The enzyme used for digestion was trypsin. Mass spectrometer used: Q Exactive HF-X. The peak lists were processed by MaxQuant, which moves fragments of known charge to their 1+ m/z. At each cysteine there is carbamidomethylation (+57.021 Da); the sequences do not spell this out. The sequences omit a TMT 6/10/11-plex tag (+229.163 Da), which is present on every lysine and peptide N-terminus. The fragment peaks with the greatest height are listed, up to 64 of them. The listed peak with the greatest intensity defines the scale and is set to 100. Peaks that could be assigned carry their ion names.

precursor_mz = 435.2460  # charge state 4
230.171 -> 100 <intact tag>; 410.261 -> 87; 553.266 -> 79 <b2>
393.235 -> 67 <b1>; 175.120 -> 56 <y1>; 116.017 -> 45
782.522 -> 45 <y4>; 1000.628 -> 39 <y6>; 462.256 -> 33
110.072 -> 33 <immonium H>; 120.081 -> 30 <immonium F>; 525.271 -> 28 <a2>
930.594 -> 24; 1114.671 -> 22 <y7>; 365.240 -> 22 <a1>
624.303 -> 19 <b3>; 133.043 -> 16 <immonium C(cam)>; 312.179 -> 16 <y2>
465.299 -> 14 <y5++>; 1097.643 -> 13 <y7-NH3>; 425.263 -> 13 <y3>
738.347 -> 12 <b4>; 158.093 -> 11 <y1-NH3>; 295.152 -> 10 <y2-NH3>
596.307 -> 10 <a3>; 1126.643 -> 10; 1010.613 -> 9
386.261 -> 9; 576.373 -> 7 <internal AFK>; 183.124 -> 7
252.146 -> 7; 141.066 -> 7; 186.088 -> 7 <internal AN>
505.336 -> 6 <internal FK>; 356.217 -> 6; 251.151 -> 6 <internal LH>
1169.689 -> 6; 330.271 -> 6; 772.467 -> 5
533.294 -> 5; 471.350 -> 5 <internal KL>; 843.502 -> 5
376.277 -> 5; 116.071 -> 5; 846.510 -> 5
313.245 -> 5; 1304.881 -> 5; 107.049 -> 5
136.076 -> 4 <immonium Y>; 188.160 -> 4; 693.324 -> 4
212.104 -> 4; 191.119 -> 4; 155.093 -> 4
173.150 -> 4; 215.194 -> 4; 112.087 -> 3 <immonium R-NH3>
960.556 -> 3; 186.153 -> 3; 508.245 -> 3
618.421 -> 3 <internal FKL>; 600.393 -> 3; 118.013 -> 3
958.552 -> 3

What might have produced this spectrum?
YCANAFKLHR - 0.99

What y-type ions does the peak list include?
y1, y2, y3, y4, y5, y6 and y7.